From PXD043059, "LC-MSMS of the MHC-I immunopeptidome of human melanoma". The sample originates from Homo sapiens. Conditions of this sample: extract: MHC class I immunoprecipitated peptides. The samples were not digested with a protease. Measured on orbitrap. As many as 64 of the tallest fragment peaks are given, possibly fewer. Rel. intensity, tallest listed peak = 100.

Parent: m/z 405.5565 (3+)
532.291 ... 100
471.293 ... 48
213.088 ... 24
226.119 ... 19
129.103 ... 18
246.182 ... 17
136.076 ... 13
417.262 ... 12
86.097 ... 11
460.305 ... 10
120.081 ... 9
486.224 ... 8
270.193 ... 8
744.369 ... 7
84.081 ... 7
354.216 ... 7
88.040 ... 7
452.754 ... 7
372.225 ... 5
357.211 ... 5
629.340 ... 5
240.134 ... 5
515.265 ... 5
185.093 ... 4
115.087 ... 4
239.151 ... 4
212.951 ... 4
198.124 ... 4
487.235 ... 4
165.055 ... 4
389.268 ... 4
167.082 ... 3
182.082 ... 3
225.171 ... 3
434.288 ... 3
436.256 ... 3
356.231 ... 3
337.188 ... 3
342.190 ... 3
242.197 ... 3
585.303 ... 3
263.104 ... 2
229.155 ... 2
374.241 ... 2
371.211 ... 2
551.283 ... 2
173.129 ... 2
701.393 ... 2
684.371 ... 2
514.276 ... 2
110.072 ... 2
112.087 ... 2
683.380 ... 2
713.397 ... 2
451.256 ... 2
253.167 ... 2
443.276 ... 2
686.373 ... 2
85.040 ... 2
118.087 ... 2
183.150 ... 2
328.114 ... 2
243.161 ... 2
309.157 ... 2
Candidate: RLFDPDPQKV (99%)
Chemical formula: C55H87N15O16 | Calculated monoisotopic mass: 1213.6455 Da | Precursor error: +1.8 ppm | Intensity explained: 71% | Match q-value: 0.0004 | Measured neutral mass: 1213.648 Da | Order not fixed by the main ion series: R1-L2
What each peak is: 84.081 [immonium K-NH3]; 86.097 [immonium L/I]; 88.040 [immonium D]; 112.087 [immonium R-NH3]; 118.087 [y1]; 120.081 [immonium F]; 185.093 [internal DP-CO]; 198.124 [internal PQ-CO]; 213.088 [internal DP]; 226.119 [internal PQ]; 229.155 [y2-NH3]; 242.197 [a2]; 246.182 [y2]; 253.167 [b2-NH3]; 263.104 [internal FD]; 270.193 [b2]; 328.114 [internal DPD]; 342.190 [y6^2]; 354.216 [internal PQK]; 356.231 [y3-H2O]; 357.211 [y3-NH3]; 374.241 [y3]; 389.268 [a3]; 417.262 [b3]; 471.293 [y4]; 514.276 [b4-H2O]; 515.265 [b4-NH3]; 532.291 [b4]; 629.340 [b5]; 683.380 [y6]; 744.369 [b6]